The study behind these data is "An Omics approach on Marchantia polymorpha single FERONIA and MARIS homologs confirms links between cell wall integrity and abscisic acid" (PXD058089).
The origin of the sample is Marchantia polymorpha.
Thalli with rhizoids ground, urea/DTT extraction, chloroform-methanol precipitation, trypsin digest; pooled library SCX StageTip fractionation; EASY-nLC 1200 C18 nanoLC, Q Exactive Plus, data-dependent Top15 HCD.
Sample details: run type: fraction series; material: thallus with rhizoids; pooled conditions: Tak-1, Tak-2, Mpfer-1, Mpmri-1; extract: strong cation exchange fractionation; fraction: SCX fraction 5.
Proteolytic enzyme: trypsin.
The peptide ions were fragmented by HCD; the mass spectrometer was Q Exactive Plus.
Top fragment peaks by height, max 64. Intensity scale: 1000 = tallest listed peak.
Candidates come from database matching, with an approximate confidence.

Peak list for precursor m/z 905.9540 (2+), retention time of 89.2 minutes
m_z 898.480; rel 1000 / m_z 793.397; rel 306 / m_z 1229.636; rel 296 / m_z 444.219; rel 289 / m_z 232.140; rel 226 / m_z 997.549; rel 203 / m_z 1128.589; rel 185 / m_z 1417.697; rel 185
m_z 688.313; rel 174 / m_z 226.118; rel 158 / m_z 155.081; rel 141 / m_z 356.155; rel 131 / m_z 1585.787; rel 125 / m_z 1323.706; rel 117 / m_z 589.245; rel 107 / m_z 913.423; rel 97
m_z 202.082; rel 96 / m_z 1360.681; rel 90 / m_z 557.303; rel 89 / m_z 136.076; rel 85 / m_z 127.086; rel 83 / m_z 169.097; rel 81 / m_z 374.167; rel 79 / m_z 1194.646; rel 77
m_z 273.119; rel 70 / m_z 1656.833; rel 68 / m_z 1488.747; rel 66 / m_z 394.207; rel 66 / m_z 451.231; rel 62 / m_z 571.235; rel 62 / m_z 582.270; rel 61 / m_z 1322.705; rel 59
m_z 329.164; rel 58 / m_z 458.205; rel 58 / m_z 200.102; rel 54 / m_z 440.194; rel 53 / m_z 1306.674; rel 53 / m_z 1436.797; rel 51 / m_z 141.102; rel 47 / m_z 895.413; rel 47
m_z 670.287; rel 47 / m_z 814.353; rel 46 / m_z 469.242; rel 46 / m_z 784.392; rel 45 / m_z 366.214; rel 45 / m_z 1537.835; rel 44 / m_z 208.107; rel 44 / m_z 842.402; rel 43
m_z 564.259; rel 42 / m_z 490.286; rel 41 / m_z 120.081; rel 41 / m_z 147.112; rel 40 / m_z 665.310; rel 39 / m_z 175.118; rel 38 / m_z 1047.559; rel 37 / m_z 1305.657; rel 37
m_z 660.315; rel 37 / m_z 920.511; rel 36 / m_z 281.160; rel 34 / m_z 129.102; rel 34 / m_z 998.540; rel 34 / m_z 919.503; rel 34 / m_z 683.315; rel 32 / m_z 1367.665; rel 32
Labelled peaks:
a2+	127.086
int. PA-CO	141.102
b2+	155.081
int. PA	169.097
y1+	175.118
b3-H2O+	208.107
b3+	226.118
y2+	232.140
a5+	366.214
b5+	394.207
y4+	444.219
b6+	451.231
int. PAGMT	458.205
y5+	557.303
b7-H2O+	564.259
b7+	582.270
int. PAGMTM	589.245
b8-H2O+	665.310
b8+	683.315
y15++	793.397
b9+	814.353
b10-H2O+	895.413
y8+	898.480
b10+	913.423
y9+	997.549
y10+	1128.589
y11+	1229.636
y12+	1360.681
y13+	1417.697
y15+	1585.787
y16+	1656.833
Candidates:
1. GPAPAGMTMVPMLLPDGR: 99%
PTMs: none | Formula: C78H131N21O22S3 | Matched intensity: 69% | Backbone bonds with an ion: 12 of 17 | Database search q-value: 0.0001 | Stretches of unproven order: G1-P2, P4-A5, P11-L13, P15-D16